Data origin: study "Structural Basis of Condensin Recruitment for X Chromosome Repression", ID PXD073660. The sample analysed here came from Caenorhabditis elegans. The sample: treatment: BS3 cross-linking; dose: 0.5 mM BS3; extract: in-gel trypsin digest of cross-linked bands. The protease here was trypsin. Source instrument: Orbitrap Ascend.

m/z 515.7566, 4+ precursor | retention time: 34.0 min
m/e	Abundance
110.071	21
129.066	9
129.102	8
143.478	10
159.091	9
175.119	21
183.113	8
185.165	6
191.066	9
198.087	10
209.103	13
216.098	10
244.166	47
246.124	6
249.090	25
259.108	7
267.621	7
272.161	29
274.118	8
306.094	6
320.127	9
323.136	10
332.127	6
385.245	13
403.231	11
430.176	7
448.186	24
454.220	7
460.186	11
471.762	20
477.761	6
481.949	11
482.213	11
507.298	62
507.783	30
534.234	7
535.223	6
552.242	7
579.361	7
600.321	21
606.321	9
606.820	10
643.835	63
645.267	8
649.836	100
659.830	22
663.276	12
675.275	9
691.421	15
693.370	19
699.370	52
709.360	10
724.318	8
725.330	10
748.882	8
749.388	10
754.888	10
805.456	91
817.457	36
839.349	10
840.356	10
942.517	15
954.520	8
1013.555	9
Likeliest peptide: [+27.9949]-MTAQSQVSWAHPEYIKR (65%) or MT[+27.9949]AQSQVSWAHPEYIKR (20%) or something else (15%)
The doubt is over which residue is modified.
Source protein: Zinc finger protein sdc-3 (sdc-3, P34706) | Location: 1964-1980 | Organism: Caenorhabditis elegans | Neutral mass: 2058.997 Da
Peak labels, assuming the first: 110.07 = imm(H), 159.09 = imm(W), 175.12 = y1, 332.13 = b3, 403.23 = y6++, 460.19 = b4, 471.76 = y7++, 482.21 = internal SWAH, 579.36 = y4, 600.32 = y9++, 643.84 = y10++, 675.28 = b6, 693.37 = y11++, 748.88 = y12-NH3++, 749.39 = y12-NH3++ isotope, 805.46 = y6, 942.52 = y7, 1013.56 = y8